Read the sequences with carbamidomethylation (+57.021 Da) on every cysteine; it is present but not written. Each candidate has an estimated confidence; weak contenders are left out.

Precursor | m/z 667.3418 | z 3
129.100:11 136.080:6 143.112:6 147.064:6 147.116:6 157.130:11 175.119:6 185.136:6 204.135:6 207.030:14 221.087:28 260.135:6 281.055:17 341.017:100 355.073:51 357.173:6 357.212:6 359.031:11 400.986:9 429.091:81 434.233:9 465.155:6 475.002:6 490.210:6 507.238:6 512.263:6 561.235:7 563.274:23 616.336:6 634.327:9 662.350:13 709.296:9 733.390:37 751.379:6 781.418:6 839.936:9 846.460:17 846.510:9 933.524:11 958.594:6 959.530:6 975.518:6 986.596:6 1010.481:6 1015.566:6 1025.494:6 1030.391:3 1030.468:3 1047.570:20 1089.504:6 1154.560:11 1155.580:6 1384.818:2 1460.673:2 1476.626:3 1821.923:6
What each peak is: 175.119: y(1) +R, 434.233: y(4) +AST, 563.274: y(5) +E, 662.350: y(6) +V, 733.390: y(7) +A, 846.460: y(8) +I, 975.518: y(9) +E, 751.379: y(14)++, 1025.494: b(10), 1154.560: b(11) +E
Proposed peptide: AIENANANLNEIAVEASTR - highly likely
PTMs: none; Chemical formula: C82H138N26O32; Calculated monoisotopic mass: 1998.9970 Da; Precursor error: +3.3 ppm; Intensity explained: 19%; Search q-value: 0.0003

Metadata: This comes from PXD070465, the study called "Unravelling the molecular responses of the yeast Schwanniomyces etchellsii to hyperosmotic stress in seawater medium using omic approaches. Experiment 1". Recorded for this sample: organism: Schwanniomyces etchellsii; strain: CECT 11406; material: yeast cells. Digestion: trypsin. Measured on TripleTOF 6600+.